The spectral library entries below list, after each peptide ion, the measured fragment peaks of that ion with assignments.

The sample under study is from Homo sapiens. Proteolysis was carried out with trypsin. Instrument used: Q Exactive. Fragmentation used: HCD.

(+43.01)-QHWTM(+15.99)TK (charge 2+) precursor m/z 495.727
70.07	12	?
72.08	13	?
74.06	11	immonium T
74.10	11	?
84.04	16	immonium Q-NH3
84.08	25	immonium K-NH3
86.10	23	?
97.00	4	?
101.07	12	immonium Q
110.07	58	immonium H
115.09	9	?
129.07	11	?
129.10	45	y(1)-H2O
130.09	11	y(1)-NH3
134.99	3	?
143.08	9	?
144.08	17	a(1)
147.11	30	y(1)
172.07	28	b(1)
175.12	10	?
178.05	10	?
210.03	39	?
211.01	42	?
220.12	3	?
221.10	12	?
230.15	4	y(2)-H2O
238.13	9	?
244.16	4	?
248.11	3	?
248.16	17	y(2)
249.10	28	?
264.11	15	?
266.12	4	?
292.10	19	b(2)-NH3
309.13	35	b(2)
378.20	20	y(6)-CH4SO++
395.20	13	y(3)
410.19	100	y(6)++
424.70	3	?
432.25	15	y(4)-CH4SO
433.22	17	?
433.71	17	?
435.18	9	?
438.72	8	?
446.21	7	?
455.21	47	?
456.70	12	?
463.73	24	prec-CH4SO++
465.22	45	?
465.71	68	?
474.22	9	?
477.96	3	?
478.20	4	?
486.72	4	prec-H2O++
487.21	82	prec-NH3++
618.32	33	y(5)-CH4SO
625.29	4	?
661.32	4	?
664.31	4	y(5)-H2O
682.32	59	y(5)
755.38	13	y(6)-CH4SO
801.37	4	y(6)-H2O
819.38	23	y(6)
847.38	3	?
P(correct): 90%